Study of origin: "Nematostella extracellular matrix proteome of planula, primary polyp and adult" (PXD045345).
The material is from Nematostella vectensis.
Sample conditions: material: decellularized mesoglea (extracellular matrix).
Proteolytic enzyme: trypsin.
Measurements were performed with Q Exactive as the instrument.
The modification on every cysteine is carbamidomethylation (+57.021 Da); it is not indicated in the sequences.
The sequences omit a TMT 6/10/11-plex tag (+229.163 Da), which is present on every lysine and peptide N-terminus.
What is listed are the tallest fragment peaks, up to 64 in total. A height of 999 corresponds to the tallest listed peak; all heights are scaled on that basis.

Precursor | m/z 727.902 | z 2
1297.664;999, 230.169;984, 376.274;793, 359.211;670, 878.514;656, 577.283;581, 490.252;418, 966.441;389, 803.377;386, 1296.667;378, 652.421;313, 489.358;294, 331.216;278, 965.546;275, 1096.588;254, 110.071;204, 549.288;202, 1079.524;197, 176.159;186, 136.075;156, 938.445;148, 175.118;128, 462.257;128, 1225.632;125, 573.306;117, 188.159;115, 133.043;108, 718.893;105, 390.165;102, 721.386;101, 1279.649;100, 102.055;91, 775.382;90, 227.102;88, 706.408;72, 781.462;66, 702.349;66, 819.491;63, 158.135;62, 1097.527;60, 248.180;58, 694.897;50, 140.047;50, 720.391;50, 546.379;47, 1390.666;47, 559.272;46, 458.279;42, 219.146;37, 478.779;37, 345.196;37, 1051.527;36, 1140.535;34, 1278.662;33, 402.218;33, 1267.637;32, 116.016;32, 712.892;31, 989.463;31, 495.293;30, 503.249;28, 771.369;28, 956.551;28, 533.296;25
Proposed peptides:
- EMSPEYIK (confidence 99%)
Calculated mass: 1453.7892 Da
Intensity explained: 68%
Precursor neutral mass: 1453.789 Da
Residues the ladder does not order: none
Labelled peaks: [(102.055, "imm. E"), (136.075, "imm. Y"), (227.102, "int. PE"), (230.169, "cleaved tag"), (331.216, "a1"), (359.211, "b1"), (376.274, "y1"), (390.165, "int. PEY"), (462.257, "a2"), (489.358, "y2"), (490.252, "b2"), (503.249, "int. PEYI"), (549.288, "a3"), (559.272, "b3-H2O"), (577.283, "b3"), (652.421, "y3"), (718.893, "prec-H2O²⁺"), (775.382, "a5"), (781.462, "y4"), (803.377, "b5"), (878.514, "y5"), (938.445, "a6"), (965.546, "y6"), (966.441, "b6"), (1051.527, "a7"), (1079.524, "b7"), (1096.588, "y7")]